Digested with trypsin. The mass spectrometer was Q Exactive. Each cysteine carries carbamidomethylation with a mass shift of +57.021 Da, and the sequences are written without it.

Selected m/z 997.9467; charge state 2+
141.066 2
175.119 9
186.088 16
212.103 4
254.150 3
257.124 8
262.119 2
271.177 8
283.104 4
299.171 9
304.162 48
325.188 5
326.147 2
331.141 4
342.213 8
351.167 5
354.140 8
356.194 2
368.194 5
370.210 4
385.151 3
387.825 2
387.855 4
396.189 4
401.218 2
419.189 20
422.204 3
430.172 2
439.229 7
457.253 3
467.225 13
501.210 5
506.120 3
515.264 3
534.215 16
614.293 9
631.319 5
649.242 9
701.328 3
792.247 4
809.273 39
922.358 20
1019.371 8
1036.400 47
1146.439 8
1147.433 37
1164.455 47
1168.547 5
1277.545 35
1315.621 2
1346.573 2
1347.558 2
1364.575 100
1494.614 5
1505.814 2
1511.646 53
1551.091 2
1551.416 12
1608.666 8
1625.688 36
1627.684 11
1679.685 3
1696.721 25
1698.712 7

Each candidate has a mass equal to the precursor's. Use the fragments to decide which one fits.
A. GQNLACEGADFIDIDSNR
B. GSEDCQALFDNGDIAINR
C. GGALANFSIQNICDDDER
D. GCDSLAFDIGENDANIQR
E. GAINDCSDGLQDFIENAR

C
b and y ions that find a matching peak: 3 for A, 1 for B, 18 for C, 1 for D and 2 for E.

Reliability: confident
What each peak is: 175.119 [y1+], 304.162 [y2+], 419.189 [y3+], 534.215 [y4+], 649.242 [y5+], 809.273 [y6+], 922.358 [y7+], 1036.400 [y8+], 1164.455 [y9+], 1277.545 [y10+], 1364.575 [y11+], 1511.646 [y12+], 1625.688 [y13+], 1696.721 [y14+], 186.088 [b3+], 299.171 [b4+], 370.210 [b5+], 631.319 [b7+], 792.247 [y6-NH3+], 1019.371 [y8-NH3+], 1146.439 [y9-H2O+], 1147.433 [y9-NH3+], 1346.573 [y11-H2O+], 1347.558 [y11-NH3+], 1494.614 [y12-NH3+], 1608.666 [y13-NH3+], 1679.685 [y14-NH3+], 467.225 [b6-NH3+], 614.293 [b7-NH3+], 701.328 [b8-NH3+], 271.177 [a4+], 342.213 [a5+], 262.119 [internal NF], 356.194 [internal IQN], 506.120 [internal CDDD]